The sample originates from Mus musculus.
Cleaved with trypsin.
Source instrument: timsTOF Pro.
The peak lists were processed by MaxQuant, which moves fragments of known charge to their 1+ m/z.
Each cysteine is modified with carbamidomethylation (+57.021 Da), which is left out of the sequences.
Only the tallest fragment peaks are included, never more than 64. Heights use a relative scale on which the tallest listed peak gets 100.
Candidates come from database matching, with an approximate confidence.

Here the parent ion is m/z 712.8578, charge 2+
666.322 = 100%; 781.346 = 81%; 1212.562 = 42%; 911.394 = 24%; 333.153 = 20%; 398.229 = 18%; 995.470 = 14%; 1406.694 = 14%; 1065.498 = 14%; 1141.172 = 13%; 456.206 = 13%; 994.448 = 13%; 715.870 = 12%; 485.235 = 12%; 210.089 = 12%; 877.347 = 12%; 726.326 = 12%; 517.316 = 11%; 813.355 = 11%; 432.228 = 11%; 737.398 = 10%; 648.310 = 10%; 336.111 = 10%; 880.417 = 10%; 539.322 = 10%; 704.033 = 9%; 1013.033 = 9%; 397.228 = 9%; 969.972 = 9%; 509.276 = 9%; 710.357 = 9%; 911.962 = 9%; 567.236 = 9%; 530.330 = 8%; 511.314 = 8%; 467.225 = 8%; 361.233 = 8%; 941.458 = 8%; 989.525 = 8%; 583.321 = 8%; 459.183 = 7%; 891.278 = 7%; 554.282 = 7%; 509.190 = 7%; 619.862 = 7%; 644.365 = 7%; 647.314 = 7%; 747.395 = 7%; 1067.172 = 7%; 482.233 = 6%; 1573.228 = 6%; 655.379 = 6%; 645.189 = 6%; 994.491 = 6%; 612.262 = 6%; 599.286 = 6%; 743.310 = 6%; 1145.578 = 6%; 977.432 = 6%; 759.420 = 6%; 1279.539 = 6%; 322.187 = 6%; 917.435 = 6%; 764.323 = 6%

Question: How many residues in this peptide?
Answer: 13 residues in total.

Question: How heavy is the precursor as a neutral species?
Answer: First m/z − 1.00728, then × 2: 1423.701 Da.

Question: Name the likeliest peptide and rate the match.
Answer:
1. LVFANVDPSSGYR: confident, 99%

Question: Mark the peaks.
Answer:
int. FAN 333.153
y4 482.233
b6 644.365
y12-H2O 2+ 647.314
y6-H2O 648.310
y6 666.322
y7-NH3 764.323
y7 781.346
y8 880.417
y9-NH3 977.432
y9 994.448
y10 1065.498
y11 1212.562